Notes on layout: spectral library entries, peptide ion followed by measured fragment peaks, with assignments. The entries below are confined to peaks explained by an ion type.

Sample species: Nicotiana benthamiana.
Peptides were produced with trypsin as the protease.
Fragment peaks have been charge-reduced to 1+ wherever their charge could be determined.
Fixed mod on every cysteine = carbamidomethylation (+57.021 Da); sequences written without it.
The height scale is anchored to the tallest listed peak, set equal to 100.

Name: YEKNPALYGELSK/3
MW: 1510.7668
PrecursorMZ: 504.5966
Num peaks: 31
102.0553 11 imm. E
129.1022 31 y1-H2O
130.0861 5 y1-NH3
136.0756 100 imm. Y
147.1127 12 y1
169.0969 4 internal-PA
187.0711 4 internal-GE
201.1231 4 internal-LS
216.1340 6 y2-H2O
221.0918 5 internal-YG
234.1445 25 y2
265.1172 9 a2
293.1125 9 b2
300.1549 6 internal-GEL
347.2285 20 y3
350.1343 15 internal-YGE
411.2344 7 internal-KNPA
421.2073 4 b3
463.2183 10 internal-LYGE
476.2714 4 y4
533.2925 51 y5
535.2507 46 b4
615.2762 48 b5-NH3
632.3036 13 b5
675.3448 34 a6
686.3136 6 b6-NH3
696.3559 70 y6
703.3406 23 b6
809.4397 56 y7
816.4241 4 b7
977.5287 5 y9
Posterior probability: 99%

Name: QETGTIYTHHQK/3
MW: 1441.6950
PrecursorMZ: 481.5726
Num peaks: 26
101.0714 26 a1
102.0554 17 imm. E
110.0717 90 imm. H
129.1024 100 y1-H2O
130.0865 19 y1-NH3
136.0758 82 imm. Y
147.1129 35 y1
159.0764 16 internal-TG
230.1136 10 a2
241.0820 14 b2-NH3
257.1609 11 y2-H2O
258.1083 8 b2
258.1450 14 y2-NH3
275.1251 12 internal-HH
275.1714 7 y2
342.1294 9 b3-NH3
398.1664 7 b4-H2O
407.2033 17 y6^2
412.2301 30 y3
499.2153 16 b5-H2O
549.2899 12 y4
650.3377 42 y5
813.4007 53 y6
1066.5439 8 y9-H2O
1084.5533 29 y9
1185.6021 14 y10
Posterior probability: 99%

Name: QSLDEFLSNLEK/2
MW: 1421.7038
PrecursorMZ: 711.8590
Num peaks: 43
101.0714 34 a1
102.0554 17 imm. E
120.0809 45 imm. F
129.1023 34 y1-H2O
130.0864 34 y1-NH3
147.1128 42 y1
173.1284 19 internal-SL-CO
188.1030 10 a2
198.0873 30 b2-H2O
199.0712 11 b2-NH3
201.1234 20 internal-SL
202.0822 9 internal-SN
215.1390 9 internal-LE-CO
216.0976 30 b2
217.0817 14 internal-DE-CO
228.1343 14 internal-NL
229.1183 16 internal-LD
243.1337 14 internal-LE
245.0768 47 internal-DE
258.1445 21 y2-H2O
276.1551 24 y2
311.1709 15 b3-H2O
312.1552 13 b3-NH3
315.1657 14 internal-LSN
329.1816 13 b3
358.1614 8 internal-LDE
389.2392 19 y3
426.1978 23 b4-H2O
427.1820 43 b4-NH3
503.2826 19 y4
555.2422 9 b5-H2O
556.2249 22 b5-NH3
590.3143 100 y5
702.3058 13 b6-H2O
703.3976 69 y6
815.3965 9 b7-H2O
850.4662 93 y7
979.5093 60 y8
1016.4666 12 b9-H2O
1094.5350 59 y9
1207.6179 27 y10
1258.5948 9 b11-H2O
1294.6522 16 y11
Posterior probability: 99%

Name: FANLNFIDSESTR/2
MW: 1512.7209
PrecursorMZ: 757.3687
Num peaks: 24
102.0554 9 imm. E
120.0811 73 imm. F
175.1190 13 y1
186.0874 8 internal-AN
191.1179 20 a2
200.1394 20 internal-NL-CO
219.1128 30 b2
228.1344 24 internal-NL
299.1708 9 internal-ANL
333.1558 57 b3
363.1985 10 y3
418.2448 11 a4
446.2400 6 b4
543.2566 10 b5-NH3
560.2814 8 b5
579.2753 44 y5
690.3245 6 b6-NH3
694.3008 52 y6
807.3849 65 y7
954.4532 66 y8
1051.4703 9 y9-NH3
1068.4963 100 y9
1181.5801 22 y10
1295.6234 15 y11
Posterior probability: 99%

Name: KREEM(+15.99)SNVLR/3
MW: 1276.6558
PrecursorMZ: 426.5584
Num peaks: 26
102.0554 7 imm. E
112.0873 10 imm. R-NH3
157.1084 4 y1-H2O
158.0924 9 y1-NH3
175.1189 85 y1
202.0821 4 internal-SN
268.1769 11 b2-NH3
271.1763 14 y2-NH3
285.2031 4 b2
285.6715 5 y5-H2O^2
288.2028 92 y2
387.2712 100 y3
397.2190 4 b3-NH3
420.5553 5 prec-H2O^3
484.2875 15 y4-NH3
501.3141 63 y4
526.2616 43 b4-NH3
570.3354 6 y5-H2O
571.3197 11 y5-NH3
588.3466 72 y5
626.3255 62 b5-CH4SO
673.2969 25 b5-NH3
690.3232 4 b5
1085.5702 26 y9-CH4SO
1149.5684 12 y9
1277.6620 42 prec
Posterior probability: 99%